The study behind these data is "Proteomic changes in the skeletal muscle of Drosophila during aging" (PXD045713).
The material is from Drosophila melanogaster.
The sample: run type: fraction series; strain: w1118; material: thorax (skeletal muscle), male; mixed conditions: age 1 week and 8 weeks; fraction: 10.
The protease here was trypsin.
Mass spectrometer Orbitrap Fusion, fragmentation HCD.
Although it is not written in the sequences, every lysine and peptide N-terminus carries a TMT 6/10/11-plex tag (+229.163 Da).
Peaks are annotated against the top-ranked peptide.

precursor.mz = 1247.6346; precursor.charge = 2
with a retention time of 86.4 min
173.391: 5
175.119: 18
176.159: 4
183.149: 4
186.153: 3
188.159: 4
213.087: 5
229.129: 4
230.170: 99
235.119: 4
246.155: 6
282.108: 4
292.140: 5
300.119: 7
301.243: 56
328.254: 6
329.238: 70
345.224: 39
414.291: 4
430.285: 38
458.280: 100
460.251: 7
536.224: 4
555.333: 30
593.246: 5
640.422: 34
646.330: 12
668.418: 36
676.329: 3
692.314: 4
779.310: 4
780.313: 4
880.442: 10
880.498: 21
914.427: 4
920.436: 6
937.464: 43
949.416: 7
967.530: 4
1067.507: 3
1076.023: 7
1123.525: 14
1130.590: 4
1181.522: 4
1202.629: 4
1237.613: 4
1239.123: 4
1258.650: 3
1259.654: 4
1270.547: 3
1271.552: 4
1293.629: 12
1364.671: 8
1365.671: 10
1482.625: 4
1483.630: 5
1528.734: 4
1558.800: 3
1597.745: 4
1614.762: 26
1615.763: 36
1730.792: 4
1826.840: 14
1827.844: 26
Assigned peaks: 175.119 y1, 246.155 y2, 345.224 y3, 460.251 y4, 646.330 y5, 880.442 y7, 937.464 y8, 1123.525 y10, 1293.629 y12, 1364.671 y13, 1614.762 y15, 1826.840 y17, 329.238 b1, 458.280 b2, 555.333 b3, 668.418 b4, 880.498 b6, 967.530 b7, 1130.590 b8, 1258.650 b10, 229.129 y2-17, 920.436 y8-17, 1597.745 y15-17, 301.243 a1, 430.285 a2, 640.422 a4, 1239.123 p-17^2, 213.087 internal PD, 235.119 internal PH, 282.108 internal PDS-18, 292.140 internal GPH, 300.119 internal PDS, 536.224 internal PHWD, 230.170 cleaved tag, 1259.654 b10+i, 1365.671 y13+i, 1615.763 y15+i, 1827.844 y17+i
What it could be:
  VEPLPDSYAGLGEGPHWDVAR: firm
PTMs: only the fixed ones; Elemental formula: C110[13C]4H169N28[15N]O34; Precursor error: +2.2 ppm; Bonds covered: 17 of 20; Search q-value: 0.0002; Measured neutral mass: 2493.255 Da; Stretches of unproven order: P5-D6, G12-E13, P15-H16